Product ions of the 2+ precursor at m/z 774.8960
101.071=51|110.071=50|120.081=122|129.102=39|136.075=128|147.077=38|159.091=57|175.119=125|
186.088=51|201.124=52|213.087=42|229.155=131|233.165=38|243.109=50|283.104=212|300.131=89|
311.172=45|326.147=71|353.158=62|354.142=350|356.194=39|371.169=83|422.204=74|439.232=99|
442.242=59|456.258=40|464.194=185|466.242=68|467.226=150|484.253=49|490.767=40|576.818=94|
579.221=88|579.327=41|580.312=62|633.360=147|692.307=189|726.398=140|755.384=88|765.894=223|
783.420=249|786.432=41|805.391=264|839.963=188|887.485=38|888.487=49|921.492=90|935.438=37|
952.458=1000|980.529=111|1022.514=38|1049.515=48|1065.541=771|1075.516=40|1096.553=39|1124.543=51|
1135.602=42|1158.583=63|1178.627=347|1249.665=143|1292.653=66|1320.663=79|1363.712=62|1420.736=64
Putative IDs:
  QGNALIFLLDC[Carbamidomethyl]ER	0.99
Modifications: carbamidomethylation on C11
Elemental formula: C67H109N19O21S
Error: +0.5 ppm
Bond coverage: 11 of 12
Residues whose order the peaks leave open: C11-E12
Ions assigned:
a1: 101.071
imm(F): 120.081
y1: 175.119
b2: 186.088
GNA internal: 243.109
b3-NH3: 283.104
b3: 300.131
b4-H2O: 353.158
b4-NH3: 354.142
GNAL internal: 356.194
b4: 371.169
a5: 456.258
y3: 464.194
b5-H2O: 466.242
b5-NH3: 467.226
b5: 484.253
y4: 579.221
b6-H2O: 579.327
b6-NH3: 580.312
y5: 692.307
b7-H2O: 726.398
prec-H2O(2+): 765.894
y6: 805.391
y7-NH3: 935.438
y7: 952.458
y8: 1065.541
y9: 1178.627
y10: 1249.665
y11: 1363.712
y12: 1420.736

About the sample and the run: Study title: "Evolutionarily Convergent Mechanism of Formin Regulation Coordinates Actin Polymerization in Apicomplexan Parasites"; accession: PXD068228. The sample comes from Toxoplasma gondii ME49. Recorded for this sample: strain: ME49; extract: in-gel tryptic digest. Digestion protease: trypsin. The peptides were measured on Orbitrap Eclipse.